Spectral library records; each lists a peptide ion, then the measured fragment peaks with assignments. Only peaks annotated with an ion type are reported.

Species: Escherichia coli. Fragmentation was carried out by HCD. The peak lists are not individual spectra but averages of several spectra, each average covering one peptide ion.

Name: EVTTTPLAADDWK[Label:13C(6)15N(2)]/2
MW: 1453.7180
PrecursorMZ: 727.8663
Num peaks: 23
102.055 18 a1
137.116 18 y1-H2O
155.127 18 y1
159.091 28 imm(W)
201.123 100 a2
211.107 20 b2-H2O
229.118 27 b2
258.108 5 internal AAD
282.181 26 internal PLA
302.098 5 internal ADD
312.155 21 b3-H2O
324.179 7 y2-NH3
341.205 47 y2
353.217 8 internal PLAA
373.134 13 internal AADD
456.232 14 y3
468.244 16 internal PLAAD
571.258 17 y4
583.271 26 internal PLAADD
642.296 19 y5
713.333 28 y6
826.417 10 y7
923.469 41 y8
Conf.: 99%

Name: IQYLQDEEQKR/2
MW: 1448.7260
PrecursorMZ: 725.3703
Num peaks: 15
136.076 44 imm(Y)
175.119 69 y1
225.123 26 b2-NH3
242.150 100 b2
604.802 18 y9^2+
659.818 13 y10-H2O^2+
660.318 23 y10-NH3^2+
660.812 13 y10-NH3^2+ isotope
689.360 34 y5
804.387 46 y6
914.435 16 y7-H2O
915.422 17 y7-NH3
932.451 81 y7
1045.535 64 y8
1208.589 85 y9
Conf.: 99%